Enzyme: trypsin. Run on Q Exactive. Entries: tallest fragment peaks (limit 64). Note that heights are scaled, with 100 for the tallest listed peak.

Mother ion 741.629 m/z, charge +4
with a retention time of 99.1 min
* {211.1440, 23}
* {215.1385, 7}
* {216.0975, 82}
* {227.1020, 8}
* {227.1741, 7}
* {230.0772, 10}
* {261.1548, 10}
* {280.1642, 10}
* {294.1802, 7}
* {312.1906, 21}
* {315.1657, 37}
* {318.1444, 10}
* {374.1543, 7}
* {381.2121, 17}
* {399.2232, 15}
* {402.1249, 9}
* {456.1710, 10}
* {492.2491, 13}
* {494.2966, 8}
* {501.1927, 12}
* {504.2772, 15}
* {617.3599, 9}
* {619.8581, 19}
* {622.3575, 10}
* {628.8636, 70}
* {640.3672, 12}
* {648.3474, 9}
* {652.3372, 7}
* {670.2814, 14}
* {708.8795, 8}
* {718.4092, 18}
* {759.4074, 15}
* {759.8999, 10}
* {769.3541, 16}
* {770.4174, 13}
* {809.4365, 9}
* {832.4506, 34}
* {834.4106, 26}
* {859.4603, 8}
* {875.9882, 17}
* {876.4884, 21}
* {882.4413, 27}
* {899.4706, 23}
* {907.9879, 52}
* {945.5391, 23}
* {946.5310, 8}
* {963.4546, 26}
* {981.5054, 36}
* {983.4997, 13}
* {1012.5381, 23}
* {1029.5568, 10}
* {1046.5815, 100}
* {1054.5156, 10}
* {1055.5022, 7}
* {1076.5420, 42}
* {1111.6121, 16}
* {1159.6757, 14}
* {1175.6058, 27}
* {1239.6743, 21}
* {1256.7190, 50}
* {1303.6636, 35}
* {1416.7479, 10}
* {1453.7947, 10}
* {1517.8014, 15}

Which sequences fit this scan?
1) SQVFSTAADNQPTVTIQVLEGERPM(+15.99)TK (prob. 99%)

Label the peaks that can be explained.
216.0975 = b2, 315.1657 = b3, 399.2232 = internal-PTVT, 492.2491 = y4, 640.3672 = internal-PTVTIQ, 648.3474 = y5, 652.3372 = y11²⁺, 708.8795 = y12²⁺, 759.4074 = y13²⁺, 770.4174 = y7-CH4SO, 834.4106 = y7, 859.4603 = y15²⁺, 875.9882 = y16-CH4SO²⁺, 876.4884 = y16-CH4SO²⁺ 13C, 899.4706 = y16-NH3²⁺, 907.9879 = y16²⁺, 963.4546 = y8, 1012.5381 = y9-CH4SO, 1076.5420 = y9, 1111.6121 = y10-CH4SO, 1175.6058 = y10, 1239.6743 = y11-CH4SO, 1303.6636 = y11, 1416.7479 = y12, 1453.7947 = y13-CH4SO, 1517.8014 = y13